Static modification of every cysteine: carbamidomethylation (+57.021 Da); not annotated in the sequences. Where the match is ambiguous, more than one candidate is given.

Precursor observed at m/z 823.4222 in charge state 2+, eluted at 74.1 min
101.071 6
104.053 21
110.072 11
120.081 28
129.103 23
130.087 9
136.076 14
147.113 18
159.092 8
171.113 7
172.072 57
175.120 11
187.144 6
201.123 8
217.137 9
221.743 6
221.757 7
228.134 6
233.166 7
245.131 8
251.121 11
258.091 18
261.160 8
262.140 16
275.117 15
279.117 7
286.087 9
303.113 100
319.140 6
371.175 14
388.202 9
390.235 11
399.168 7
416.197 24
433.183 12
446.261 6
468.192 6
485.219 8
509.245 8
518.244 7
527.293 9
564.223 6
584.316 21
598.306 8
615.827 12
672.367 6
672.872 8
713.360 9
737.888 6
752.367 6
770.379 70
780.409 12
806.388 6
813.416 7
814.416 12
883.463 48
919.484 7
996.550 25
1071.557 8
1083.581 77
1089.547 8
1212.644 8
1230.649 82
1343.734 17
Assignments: 147.113 = y1 +K, 262.140 = y2 +D, 390.235 = y3 +K, 527.293 = y4 +H, 584.316 = y5 +G, 713.360 = y6 +E, 770.379 = y7 +G, 883.463 = y8 +I, 996.550 = y9 +L, 1083.581 = y10 +S, 1230.649 = y11 +F, 615.827 = y11++, 1343.734 = y12 +L, 672.367 = y12++, 737.888 = y13++ +M, 172.072 = b2 +GN, 303.113 = b3 +M, 416.197 = b4 +L, 129.103 = y1-H2O, 130.087 = y1-NH3, 752.367 = y7-H2O, 1212.644 = y11-H2O, 286.087 = b3-NH3, 399.168 = b4-NH3, 275.117 = a3, 388.202 = a4, 814.416 = precursor-H2O++, 171.113 = IG internal, 201.123 = SL internal, 217.137 = ML-CO internal, 233.166 = LF-CO internal, 245.131 = ML internal, 261.160 = LF internal, 104.053 = imm(M), 110.072 = imm(H), 120.081 = imm(F), 672.872 = y12++ M+1
Call: GNMLFSLIGEGHKDK
Confidence in the match: 0.99
Modified residues: none | Precursor neutral mass: 1644.830 Da

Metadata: Sampled organism(s): Homo sapiens. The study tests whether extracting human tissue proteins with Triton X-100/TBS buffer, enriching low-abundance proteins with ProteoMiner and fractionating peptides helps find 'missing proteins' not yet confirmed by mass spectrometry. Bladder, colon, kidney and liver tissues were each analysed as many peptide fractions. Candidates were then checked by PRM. Experimental condition: material: bladder tissue; method: LC-MS/MS, Q Exactive HF. The proteins were cleaved with trypsin. Spectra were acquired by HCD fragmentation.